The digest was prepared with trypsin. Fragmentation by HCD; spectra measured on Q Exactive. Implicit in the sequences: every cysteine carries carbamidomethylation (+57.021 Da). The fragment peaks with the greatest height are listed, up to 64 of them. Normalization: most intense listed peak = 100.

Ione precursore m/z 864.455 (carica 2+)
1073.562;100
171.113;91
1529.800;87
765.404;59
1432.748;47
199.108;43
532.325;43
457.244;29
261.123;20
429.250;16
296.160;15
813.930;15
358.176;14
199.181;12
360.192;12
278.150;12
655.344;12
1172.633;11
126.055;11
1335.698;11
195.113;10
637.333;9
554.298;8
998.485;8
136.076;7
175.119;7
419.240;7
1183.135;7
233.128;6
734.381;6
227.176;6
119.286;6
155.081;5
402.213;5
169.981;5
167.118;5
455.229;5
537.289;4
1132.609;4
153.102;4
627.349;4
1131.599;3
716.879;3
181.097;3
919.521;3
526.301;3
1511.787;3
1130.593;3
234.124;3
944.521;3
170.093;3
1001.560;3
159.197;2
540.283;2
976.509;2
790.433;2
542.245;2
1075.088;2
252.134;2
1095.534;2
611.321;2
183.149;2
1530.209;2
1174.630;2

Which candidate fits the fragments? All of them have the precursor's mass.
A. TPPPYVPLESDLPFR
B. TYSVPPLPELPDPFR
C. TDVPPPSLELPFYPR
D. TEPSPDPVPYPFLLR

A, namely TPPPYVPLESDLPFR. Tally of matched b and y ions: 17 for A, 3 for B, 2 for C and 2 for D.

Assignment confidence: almost certain, 99%
Fragment assignments: 175.12 (y1), 419.24 (y3), 532.33 (y4), 734.38 (y6), 976.51 (y8), 1073.56 (y9), 537.29 (y9 2+), 1172.63 (y10), 1335.70 (y11), 1432.75 (y12), 716.88 (y12 2+), 1529.80 (y13), 765.40 (y13 2+), 813.93 (y14 2+), 199.11 (b2), 296.16 (b3), 655.34 (b6), 402.21 (y3-NH3), 1511.79 (y13-H2O), 181.10 (b2-H2O), 278.15 (b3-H2O), 637.33 (b6-H2O), 171.11 (a2), 627.35 (a6), 167.12 (internal PP-CO), 195.11 (internal PP), 233.13 (internal PY-CO), 261.12 (internal PY), 358.18 (internal PPY), 360.19 (internal PYV), 455.23 (internal PPPY), 457.24 (internal PPYV), 542.25 (internal PLESD), 554.30 (internal PPPYV), 136.08 (imm(Y))